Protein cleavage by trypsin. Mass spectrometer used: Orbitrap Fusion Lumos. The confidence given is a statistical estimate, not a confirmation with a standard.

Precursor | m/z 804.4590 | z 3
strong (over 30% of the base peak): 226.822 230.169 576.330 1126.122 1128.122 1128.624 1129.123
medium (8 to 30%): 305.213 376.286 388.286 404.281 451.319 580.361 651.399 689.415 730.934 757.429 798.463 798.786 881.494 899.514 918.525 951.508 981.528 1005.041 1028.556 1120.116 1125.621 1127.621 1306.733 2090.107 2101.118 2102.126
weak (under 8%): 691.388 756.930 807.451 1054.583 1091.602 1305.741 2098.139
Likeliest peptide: [+304.2071]-VGDLFDK[+304.2071]ETFAEK[+304.2071] (high)
Modifications: a TMTpro tag on the N-terminus, a TMTpro tag on K7 and a TMTpro tag on K13
Share of listed intensity explained: 38%
Observed mass: 2410.355 Da
Fragment assignments: 305.21 (intact tag), 376.29 (a1+), 404.28 (b1+), 451.32 (y1+), 576.33 (b3+), 580.36 (y2+), 651.40 (y3+), 689.42 (b4+), 730.93 (y7++), 756.93 (b8++), 757.43 (b8++ isotope), 798.46 (y4+), 798.79 (precursor-NH3+++), 807.45 (b9++), 899.51 (y5+), 918.53 (y10++), 951.51 (b6+), 1028.56 (y6+)